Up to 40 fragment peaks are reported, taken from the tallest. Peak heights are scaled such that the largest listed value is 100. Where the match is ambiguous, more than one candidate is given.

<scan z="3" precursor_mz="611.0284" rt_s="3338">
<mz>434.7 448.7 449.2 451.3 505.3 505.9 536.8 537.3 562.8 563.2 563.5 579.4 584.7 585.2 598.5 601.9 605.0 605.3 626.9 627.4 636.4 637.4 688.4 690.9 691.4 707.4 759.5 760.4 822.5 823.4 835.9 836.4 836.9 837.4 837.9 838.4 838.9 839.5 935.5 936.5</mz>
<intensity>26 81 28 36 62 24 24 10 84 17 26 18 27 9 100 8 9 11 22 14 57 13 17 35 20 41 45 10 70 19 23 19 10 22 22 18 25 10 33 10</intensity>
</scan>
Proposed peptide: [TMTpro]-ALAQAHLDAGQK[TMTpro]
Est. probability: 99%
Chemical formula: C68[13C]14H137N19[15N]4O23; Precursor error: +1.4 ppm; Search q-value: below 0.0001; Measured neutral mass: 1830.063 Da; Order taken from the database: A1-Q4
Peak annotations:
b6^2+: 448.7
y1: 451.3
b7^2+: 505.3
y7^2+: 536.8
b8^2+: 562.8
y2: 579.4
b9^2+: 598.5
precursor-18^3+: 605.3
b10^2+: 626.9
y3: 636.4
y3 isotope: 637.4
b4: 688.4
b11^2+: 690.9
y4: 707.4
b5: 759.5
b5 isotope: 760.4
y5: 822.5
y5 isotope: 823.4
y6: 935.5
y6 isotope: 936.5

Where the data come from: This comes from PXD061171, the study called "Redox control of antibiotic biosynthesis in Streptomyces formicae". Sampled organism(s): Streptomyces formicae. The sample: material: whole-cell biomass; medium: SFM agar; time: 5 days growth. enzyme=trypsin. Acquisition details: instrument Orbitrap Eclipse, fragmentation CID. Fragments were measured at unit resolution, so match them within 0.5 m/z.